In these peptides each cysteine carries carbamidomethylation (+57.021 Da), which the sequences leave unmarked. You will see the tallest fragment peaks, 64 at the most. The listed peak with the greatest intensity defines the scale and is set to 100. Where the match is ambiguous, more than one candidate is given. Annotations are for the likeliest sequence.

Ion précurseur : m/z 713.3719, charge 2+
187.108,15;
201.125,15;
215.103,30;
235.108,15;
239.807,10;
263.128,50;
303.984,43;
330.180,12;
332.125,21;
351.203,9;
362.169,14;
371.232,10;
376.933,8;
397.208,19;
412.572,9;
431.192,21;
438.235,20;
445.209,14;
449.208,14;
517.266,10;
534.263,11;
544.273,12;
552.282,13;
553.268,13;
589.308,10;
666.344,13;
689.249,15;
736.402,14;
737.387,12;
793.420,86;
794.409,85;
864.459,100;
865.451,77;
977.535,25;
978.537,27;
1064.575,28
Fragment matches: 351.203: y3, 438.235: y4, 552.282: y5, 736.402: y7, 793.420: y8, 397.208: y8++, 864.459: y9, 977.535: y10, 1064.575: y11, 215.103: b2, 362.169: b3, 449.208: b4, 534.263: y5-H2O, 431.192: b4-H2O, 544.273: b5-H2O, 187.108: a2, 201.125: int. SL, 235.108: int. FS, 978.537: y10 13C
Match: VDFSLAGALNSGFK
Reliability: 99%
Modifications: none | Formula: C65H100N16O20 | Calculated mass: 1424.7300 Da | Species: Bos taurus | Stretches of unproven order: V1-D2, A8-L9, G12-K14

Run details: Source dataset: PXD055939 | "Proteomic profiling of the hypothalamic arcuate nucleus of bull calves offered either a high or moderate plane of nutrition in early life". The biological source of the sample is Bos taurus. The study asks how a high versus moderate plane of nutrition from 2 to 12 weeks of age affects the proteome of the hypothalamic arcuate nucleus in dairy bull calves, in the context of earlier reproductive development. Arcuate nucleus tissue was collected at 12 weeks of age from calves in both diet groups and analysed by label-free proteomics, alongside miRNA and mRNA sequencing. Cleaved with trypsin. These are HCD spectra acquired on Q Exactive HF.